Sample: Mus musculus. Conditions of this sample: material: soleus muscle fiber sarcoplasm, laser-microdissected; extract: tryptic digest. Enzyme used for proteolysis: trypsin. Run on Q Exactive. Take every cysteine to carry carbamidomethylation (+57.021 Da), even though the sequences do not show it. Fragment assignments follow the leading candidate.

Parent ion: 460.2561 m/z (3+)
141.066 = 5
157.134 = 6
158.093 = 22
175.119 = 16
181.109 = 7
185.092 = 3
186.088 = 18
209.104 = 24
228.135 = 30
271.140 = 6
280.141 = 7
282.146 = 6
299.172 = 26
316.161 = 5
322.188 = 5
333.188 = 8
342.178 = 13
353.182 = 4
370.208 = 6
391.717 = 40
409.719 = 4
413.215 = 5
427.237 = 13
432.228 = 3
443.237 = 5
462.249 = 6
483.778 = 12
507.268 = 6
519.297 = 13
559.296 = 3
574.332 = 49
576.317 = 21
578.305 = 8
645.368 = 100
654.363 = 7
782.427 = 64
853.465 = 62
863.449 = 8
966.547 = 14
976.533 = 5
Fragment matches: 175.12 is y1, 333.19 is y3, 574.33 is y5, 645.37 is y6, 782.43 is y7, 391.72 is y7(2+), 853.47 is y8, 427.24 is y8(2+), 966.55 is y9, 483.78 is y9(2+), 519.30 is y10(2+), 576.32 is y11(2+), 654.36 is y12(2+), 228.14 is b2, 342.18 is b3, 413.22 is b4, 299.17 is b6(2+), 158.09 is y1-NH3, 316.16 is y3-NH3, 443.24 is y4-H2O, 181.11 is internal AH-CO, 186.09 is internal NA, 209.10 is internal AH, 271.14 is internal K(fo)N, 280.14 is internal AHA, 322.19 is internal LAH, 370.21 is internal NALA
Match: AK(fo)NALAHALQSAR [0.90]
Modifications: formylation on K2
Chemical formula: C58H99N21O18
Error: -0.9 ppm
Intensity explained: 90%
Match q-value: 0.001